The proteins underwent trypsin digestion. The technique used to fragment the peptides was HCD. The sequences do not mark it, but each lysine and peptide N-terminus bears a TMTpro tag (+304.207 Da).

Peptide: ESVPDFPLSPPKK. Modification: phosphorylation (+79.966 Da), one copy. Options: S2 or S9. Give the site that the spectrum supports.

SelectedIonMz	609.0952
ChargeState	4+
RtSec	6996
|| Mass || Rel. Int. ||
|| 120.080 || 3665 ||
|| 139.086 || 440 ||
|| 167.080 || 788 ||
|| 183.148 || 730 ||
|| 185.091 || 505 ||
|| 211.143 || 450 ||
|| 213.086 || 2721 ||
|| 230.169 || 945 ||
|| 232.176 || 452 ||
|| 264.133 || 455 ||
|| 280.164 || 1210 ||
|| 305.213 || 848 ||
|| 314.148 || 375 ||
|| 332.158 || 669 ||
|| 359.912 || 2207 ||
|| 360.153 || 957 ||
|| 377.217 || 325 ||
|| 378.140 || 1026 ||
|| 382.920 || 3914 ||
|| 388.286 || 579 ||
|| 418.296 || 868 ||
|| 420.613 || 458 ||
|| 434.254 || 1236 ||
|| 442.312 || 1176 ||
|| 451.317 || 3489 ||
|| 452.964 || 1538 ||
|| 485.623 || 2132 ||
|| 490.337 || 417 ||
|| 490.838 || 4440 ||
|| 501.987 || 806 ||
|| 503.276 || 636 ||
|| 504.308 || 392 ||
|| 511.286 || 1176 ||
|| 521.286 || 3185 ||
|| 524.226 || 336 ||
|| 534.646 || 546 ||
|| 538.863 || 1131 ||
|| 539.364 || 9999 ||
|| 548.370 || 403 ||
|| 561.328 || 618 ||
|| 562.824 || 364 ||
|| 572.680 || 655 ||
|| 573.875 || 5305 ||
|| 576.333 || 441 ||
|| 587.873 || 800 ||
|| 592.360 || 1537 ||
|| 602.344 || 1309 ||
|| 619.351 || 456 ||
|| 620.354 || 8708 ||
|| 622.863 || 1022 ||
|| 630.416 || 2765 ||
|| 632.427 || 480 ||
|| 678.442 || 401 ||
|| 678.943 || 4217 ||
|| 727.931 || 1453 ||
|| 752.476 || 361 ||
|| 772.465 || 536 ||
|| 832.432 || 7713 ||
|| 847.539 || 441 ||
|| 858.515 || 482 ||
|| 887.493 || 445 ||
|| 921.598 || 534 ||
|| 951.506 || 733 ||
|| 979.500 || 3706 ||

S9 is the modified position, so the peptide reads ESVPDFPLS(+79.97)PPKK. What is seen for b3 at 620.354, b5 at 832.432 and b6 at 979.500 fits S9 and does not fit S2.

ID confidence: 99%
Assignments:
539.36 y4²⁺
620.35 b3
832.43 b5
573.88 y5-H3PO4²⁺
490.84 y3²⁺
678.94 y7-H3PO4²⁺
979.50 b6
120.08 Imm-F
451.32 y1
521.29 b2
630.42 y6-H3PO4²⁺
213.09 internal PD
359.91 y4³⁺
485.62 y7³⁺
592.36 a3
727.93 y7²⁺
602.34 b3-H2O
434.25 b1
442.31 y2²⁺
378.14 internal PLS(+79.97)
622.86 y5²⁺
360.15 internal PDF
305.21 tag ion
951.51 a6
183.15 internal PL-CO
503.28 b2-H2O
534.65 y8³⁺
185.09 internal PD-CO
858.52 y10-H3PO4²⁺
211.14 internal PL
752.48 y8-H3PO4²⁺